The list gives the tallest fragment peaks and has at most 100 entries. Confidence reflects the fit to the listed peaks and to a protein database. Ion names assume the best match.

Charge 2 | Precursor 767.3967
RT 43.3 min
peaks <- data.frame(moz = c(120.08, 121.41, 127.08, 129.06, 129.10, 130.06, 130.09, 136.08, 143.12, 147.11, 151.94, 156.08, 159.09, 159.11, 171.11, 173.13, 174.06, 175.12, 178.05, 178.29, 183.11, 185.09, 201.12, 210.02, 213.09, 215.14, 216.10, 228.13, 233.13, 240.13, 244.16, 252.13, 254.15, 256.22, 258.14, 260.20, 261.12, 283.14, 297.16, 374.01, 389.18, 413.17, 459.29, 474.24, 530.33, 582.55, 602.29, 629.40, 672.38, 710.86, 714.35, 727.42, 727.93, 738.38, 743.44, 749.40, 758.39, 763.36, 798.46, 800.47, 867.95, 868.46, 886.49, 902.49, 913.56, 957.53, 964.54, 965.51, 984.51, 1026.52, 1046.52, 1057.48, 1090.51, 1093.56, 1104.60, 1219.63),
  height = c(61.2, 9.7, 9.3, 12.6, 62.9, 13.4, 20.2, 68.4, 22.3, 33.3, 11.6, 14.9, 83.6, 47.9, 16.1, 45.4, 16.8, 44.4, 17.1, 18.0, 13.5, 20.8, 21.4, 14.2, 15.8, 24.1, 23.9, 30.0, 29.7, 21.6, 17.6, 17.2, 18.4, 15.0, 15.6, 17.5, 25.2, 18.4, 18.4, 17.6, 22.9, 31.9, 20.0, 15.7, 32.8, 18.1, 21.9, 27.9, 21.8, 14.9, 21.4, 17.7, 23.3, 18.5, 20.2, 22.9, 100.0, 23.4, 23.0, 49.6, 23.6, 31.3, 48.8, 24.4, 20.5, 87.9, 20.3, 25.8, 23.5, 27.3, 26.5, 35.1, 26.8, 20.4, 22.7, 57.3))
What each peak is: {"Imm-F": 120.08, "y1-18": 129.10, "y1-17": 130.09, "y1": 147.11, "b2": 216.10, "y2": 260.20, "b3-18": 297.16, "b4-17": 413.17, "y4": 459.29, "y5": 530.33, "y6": 629.40, "parent-18^2": 758.39, "y8": 886.49, "y9": 957.53, "b10-18": 1057.48, "y10": 1104.60, "y11": 1219.63}
First choice: QSVDFAQEVAAQIK [very strong, 99%]
Modified residues: none
Error: -3.0 ppm
Intensity explained: 33%
Bond coverage: 10 of 13

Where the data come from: Proteins were cut into peptides with trypsin. For these measurements the instrument was LTQ Orbitrap Elite and fragmentation was done by HCD.